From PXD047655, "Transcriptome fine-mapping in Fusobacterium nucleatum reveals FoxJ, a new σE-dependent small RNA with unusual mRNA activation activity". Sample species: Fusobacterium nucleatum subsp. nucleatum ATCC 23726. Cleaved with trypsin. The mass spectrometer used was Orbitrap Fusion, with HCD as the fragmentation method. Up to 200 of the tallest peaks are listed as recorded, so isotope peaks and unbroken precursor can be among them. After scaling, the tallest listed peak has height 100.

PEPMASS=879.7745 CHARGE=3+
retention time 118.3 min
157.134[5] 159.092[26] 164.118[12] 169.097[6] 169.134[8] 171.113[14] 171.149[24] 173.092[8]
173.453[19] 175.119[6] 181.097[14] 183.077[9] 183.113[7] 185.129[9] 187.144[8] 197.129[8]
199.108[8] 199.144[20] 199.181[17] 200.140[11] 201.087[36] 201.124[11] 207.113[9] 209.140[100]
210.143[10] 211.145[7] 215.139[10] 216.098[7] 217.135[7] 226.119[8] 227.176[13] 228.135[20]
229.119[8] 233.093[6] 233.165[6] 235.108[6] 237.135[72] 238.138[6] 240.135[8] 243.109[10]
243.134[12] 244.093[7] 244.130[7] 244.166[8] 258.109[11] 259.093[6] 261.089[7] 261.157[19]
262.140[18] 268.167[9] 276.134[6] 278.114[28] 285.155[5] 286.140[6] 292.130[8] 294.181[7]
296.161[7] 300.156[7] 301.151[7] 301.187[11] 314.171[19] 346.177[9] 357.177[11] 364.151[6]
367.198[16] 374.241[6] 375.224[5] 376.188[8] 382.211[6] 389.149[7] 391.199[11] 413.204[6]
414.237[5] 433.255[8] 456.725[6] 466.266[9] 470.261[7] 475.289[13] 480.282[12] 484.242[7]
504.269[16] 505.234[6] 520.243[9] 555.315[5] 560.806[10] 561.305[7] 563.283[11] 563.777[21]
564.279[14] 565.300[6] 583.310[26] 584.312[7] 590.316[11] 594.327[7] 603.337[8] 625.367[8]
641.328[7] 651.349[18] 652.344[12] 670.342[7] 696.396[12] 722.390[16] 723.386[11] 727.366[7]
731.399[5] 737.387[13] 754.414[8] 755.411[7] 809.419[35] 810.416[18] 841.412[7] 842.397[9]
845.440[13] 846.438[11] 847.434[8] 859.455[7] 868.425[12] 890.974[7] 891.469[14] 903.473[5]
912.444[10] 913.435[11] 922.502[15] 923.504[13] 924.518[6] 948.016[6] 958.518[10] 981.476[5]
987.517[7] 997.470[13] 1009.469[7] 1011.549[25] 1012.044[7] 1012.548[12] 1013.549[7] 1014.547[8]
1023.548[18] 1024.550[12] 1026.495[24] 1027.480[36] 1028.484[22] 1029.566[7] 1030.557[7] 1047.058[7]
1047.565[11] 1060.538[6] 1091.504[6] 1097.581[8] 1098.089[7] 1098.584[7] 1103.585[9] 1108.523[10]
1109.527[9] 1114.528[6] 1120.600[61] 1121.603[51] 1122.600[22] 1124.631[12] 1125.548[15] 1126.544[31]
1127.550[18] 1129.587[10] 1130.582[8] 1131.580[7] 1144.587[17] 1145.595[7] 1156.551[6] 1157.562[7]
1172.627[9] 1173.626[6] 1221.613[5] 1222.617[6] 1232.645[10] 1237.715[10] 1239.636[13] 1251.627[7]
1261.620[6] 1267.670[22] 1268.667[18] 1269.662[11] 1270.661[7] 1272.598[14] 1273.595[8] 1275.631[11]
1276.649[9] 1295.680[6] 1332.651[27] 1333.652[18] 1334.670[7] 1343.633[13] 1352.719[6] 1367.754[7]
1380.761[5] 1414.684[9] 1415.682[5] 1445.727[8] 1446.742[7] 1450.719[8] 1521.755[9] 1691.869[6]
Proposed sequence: HVPVKEEIYQAAFQEMFDTINK, 0.99
Modifications: none | Error: +2.7 ppm | Intensity explained: 15% | Bond coverage: 12 of 21 | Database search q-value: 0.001 | Source protein: Lipoprotein (HMPREF0397_1348, D5RDR3) | Protein positions: 265-286 | Order not fixed by the main ion series: H1-V2, P3-V4, K5-Q10, F13-Q14, N21-K22
Peak assignments:
209.140	a2
210.143	a2 M+1
217.135	b4++
237.135	b2
238.138	b2 M+1
244.130	y2-NH3
261.157	y2
374.241	y3
433.255	b4
475.289	y4
590.316	y5
737.387	y6
868.425	y7
997.470	y8
1272.598	y10
1273.595	y10 M+1
1343.633	y11
1414.684	y12
1415.682	y12 M+1
Probably co-isolated: EALLGMDALNQVEIDK, charge 2, m/z 879.95; its peaks: b2 201.087, y2 262.140, b3 314.171, y3 375.224, y4 504.269, y5 603.337, y6 731.399, y7 845.440, y8 958.518, y9 1029.566, y10 1144.587, y11 1275.631, y12 1332.651, y13 1445.727